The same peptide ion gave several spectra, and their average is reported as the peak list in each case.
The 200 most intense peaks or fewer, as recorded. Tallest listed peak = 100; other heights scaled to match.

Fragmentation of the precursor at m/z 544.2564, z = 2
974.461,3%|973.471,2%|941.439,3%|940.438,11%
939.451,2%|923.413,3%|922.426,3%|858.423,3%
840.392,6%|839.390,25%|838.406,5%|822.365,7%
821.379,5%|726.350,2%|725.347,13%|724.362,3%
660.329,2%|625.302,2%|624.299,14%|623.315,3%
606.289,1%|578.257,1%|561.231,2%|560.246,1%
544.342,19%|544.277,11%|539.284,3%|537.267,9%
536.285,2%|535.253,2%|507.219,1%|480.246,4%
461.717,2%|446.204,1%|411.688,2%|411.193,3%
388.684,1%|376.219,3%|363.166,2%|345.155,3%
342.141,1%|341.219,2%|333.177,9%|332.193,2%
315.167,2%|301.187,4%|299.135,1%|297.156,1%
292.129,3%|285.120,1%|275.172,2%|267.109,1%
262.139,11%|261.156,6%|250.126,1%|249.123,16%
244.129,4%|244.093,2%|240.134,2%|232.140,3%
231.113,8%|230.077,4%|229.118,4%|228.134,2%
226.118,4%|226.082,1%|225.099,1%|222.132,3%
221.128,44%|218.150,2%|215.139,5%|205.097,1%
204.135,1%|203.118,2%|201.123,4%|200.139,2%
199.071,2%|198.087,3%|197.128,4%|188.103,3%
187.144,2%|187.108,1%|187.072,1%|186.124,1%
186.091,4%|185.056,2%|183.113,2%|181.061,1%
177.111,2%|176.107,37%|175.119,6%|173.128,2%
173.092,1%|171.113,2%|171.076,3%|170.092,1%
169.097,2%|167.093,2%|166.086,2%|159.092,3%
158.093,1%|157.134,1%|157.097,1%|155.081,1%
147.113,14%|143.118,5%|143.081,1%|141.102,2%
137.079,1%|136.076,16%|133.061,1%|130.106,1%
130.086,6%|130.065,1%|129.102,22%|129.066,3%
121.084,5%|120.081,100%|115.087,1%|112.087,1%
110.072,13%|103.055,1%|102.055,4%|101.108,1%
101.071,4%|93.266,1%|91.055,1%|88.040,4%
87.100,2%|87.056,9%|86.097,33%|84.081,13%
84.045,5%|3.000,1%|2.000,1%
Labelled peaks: y1 +K 147.113; y2 +N(deam) 262.139; y3 +A 333.177; y4 +F 480.246; y5 +G 537.267; y6 +S 624.299; y7 +T 725.347; y8 +N 839.390; y9 +T 940.438; b2 +FT 249.123; b3 +N 363.166; y1-H2O 129.102; y1-NH3 130.086; y2-H2O 244.129; y3-H2O 315.167; y6-H2O 606.289; y8-H2O 821.379; y8-NH3 822.365; y8-H2O^2+ 411.193; y8-NH3^2+ 411.688; y9-H2O 922.426; y9-H2O^2+ 461.717; b2-H2O 231.113; b3-H2O 345.155; b4-H2O 446.204; a2 221.128; p-H2O^2+ 535.253; internal AN(deam) 187.072; internal GF 205.097; internal SGF 292.129; Imm-K-NH3 84.081; Imm-N 87.056; Imm-K 101.108; Imm-F 120.081; Imm-F 13C 121.084; y1-H2O 13C 130.106; a2 13C 222.132; b2 13C 250.126; y6 13C 625.302; y7 13C 726.350; y8 13C 840.392; y9 13C 941.439
Possible peptides:
1. FTNTSGFAN(deam)K - 0.99
Modified residues: deamidation on N9
Theoretical neutral mass: 1086.4982 Da
Taxon: Escherichia coli

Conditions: The sample originates from Escherichia coli. Spectra were acquired by HCD fragmentation.